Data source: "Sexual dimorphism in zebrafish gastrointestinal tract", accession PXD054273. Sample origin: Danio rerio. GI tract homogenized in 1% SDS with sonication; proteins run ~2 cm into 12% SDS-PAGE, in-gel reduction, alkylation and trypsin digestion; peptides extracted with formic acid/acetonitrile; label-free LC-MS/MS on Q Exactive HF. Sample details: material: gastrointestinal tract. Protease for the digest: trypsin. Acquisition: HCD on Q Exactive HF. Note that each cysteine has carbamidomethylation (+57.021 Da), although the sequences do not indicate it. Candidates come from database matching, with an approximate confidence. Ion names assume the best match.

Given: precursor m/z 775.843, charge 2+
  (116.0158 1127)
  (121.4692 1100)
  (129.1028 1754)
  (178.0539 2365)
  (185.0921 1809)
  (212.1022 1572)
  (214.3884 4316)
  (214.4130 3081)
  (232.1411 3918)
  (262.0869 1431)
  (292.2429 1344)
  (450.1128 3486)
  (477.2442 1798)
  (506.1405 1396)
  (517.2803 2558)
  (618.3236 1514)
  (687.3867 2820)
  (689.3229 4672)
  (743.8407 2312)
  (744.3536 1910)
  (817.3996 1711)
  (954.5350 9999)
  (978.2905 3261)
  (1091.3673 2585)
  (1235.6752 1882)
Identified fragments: 232.1411 (y2), 517.2803 (y5), 687.3867 (y7), 954.5350 (y10), 450.1128 (b3), 262.0869 (a2), 743.8407 (precursor-CH4SO++)
What it could be: {"CECM[Oxidation]PGLAVGLDGR": "good, 90%"}
Modifications: oxidation on M4
Chemical formula: C61H103N19O22S3
Bonds covered: 5 of 13